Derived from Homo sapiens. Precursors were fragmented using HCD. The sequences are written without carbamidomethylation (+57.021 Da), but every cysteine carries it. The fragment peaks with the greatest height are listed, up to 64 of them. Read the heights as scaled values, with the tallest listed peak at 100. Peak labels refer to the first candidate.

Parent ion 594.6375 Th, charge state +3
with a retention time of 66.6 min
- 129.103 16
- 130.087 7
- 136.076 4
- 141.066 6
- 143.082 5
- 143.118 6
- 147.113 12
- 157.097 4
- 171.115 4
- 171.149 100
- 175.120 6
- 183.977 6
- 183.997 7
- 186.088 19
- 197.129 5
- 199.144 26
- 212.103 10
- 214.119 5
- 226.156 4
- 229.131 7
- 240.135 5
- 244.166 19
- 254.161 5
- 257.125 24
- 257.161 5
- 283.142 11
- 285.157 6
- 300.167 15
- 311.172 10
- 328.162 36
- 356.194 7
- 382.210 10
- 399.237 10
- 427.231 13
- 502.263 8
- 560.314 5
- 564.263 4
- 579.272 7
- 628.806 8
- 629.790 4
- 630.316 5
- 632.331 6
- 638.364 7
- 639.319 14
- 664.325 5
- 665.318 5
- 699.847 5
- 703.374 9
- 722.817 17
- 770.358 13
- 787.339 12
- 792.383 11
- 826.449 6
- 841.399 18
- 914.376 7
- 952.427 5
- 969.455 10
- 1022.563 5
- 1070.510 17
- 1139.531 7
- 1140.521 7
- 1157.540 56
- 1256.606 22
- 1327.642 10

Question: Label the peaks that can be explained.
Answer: y1 = 147.113 | y2 = 244.166 | y5 = 502.263 | y6 = 639.319 | y7 = 770.358 | y8 = 841.399 | y9 = 969.455 | y10 = 1070.510 | y11 = 1157.540 | y11(2+) = 579.272 | y12 = 1256.606 | y12(2+) = 628.806 | y13 = 1327.642 | y13(2+) = 664.325 | y14(2+) = 699.847 | y17(2+) = 792.383 | b2 = 199.144 | y1-H2O = 129.103 | y1-NH3 = 130.087 | y2-H2O = 226.156 | y3-H2O(2+) = 157.097 | y9-NH3 = 952.427 | y11-H2O = 1139.531 | y11-NH3 = 1140.521 | a2 = 171.149 | internal-AA = 143.082 | internal-GGA = 186.088 | internal-VGG = 214.119 | internal-GGAA = 257.125 | internal-VGGA = 285.157

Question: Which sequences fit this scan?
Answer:
1) VVGGAAAVSTQAMHNGSPK: very strong, 99%

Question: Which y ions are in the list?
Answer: y1, y2, y5, y6, y7, y8, y9, y10, y11, y12, y13, y14 and y17.

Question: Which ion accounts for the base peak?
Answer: m/z 171.149 is labelled a2, which refers to the first 2 residues (VV), charge 1+, minus CO.